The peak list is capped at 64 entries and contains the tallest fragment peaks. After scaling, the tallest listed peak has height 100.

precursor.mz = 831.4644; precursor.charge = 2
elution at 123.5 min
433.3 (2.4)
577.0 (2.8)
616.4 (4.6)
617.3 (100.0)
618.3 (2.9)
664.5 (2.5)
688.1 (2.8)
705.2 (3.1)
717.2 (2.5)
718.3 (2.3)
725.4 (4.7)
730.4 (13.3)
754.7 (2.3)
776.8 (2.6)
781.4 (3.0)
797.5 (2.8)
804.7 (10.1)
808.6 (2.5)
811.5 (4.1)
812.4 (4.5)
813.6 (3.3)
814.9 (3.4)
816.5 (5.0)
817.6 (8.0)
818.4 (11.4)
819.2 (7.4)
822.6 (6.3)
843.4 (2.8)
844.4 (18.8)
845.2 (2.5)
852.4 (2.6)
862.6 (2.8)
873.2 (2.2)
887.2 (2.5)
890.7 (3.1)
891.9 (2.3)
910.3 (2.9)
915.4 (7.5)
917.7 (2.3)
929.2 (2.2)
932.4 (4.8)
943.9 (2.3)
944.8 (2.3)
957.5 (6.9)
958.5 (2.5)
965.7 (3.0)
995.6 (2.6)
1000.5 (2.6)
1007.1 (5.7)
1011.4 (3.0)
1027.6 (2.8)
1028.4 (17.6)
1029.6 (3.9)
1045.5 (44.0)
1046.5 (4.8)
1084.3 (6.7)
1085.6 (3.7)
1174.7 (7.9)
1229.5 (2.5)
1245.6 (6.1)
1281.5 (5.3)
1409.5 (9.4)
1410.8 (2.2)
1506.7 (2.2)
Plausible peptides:
  VLGFC(+57.02)QLNLPSGK(+229.16) (confidence 0.99)
Chemical formula: C72[13C]4H125N18[15N]O20S | Protein: Sodium/potassium-transporting ATPase subunit alpha-2 (ATP1A2, P50993)
Annotated peaks:
mz,ion
617.3,y4+
1045.5,b9+
844.4,y6+
1028.4,b9-NH3+
730.4,y5+
818.4,b7+
915.4,b8-NH3+
819.2,b7+ isotope
957.5,y7+
1245.6,y9+
932.4,b8+
1046.5,b9+ isotope
725.4,y11++
1029.6,b9-NH3+ isotope
1085.6,y8+
705.2,b6+
618.3,y4+ isotope
1229.5,b11+
958.5,y7+ isotope
433.3,y2+

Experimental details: Sample: Homo sapiens. The digesting enzyme was trypsin. Fragment spectra were generated by CID and measured on Orbitrap Fusion. Low-resolution MS/MS; allow 0.5 m/z on fragment masses.